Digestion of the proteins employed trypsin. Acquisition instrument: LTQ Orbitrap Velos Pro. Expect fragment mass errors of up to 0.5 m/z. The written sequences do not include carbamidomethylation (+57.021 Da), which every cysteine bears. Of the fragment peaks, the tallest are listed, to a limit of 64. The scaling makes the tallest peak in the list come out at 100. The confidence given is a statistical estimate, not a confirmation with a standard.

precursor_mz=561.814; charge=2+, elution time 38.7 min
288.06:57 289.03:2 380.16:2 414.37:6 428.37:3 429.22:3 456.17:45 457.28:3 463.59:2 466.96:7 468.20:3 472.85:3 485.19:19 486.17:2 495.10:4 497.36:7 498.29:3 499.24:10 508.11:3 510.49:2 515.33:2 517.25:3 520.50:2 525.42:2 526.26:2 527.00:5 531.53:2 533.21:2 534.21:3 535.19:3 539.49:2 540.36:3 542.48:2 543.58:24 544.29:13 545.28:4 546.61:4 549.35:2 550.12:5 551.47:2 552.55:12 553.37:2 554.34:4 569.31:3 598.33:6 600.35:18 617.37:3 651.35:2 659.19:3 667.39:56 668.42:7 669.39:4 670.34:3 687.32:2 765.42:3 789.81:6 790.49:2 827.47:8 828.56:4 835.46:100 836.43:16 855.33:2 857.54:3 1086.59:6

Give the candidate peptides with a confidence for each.
FPLPVIPAPGD
Probability: 99%

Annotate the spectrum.
288.06 (y3); 456.17 (y5); 457.28 (y5 13C); 552.55 (parent-H2O²⁺); 554.34 (b5); 569.31 (y6); 667.39 (b6); 765.42 (y8); 835.46 (b8); 836.43 (b8 13C)

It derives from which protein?
ESX-3 secretion system protein EccD3 (eccD3, P9WNQ3), residues 292 to 302.

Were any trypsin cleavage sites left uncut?
No, none.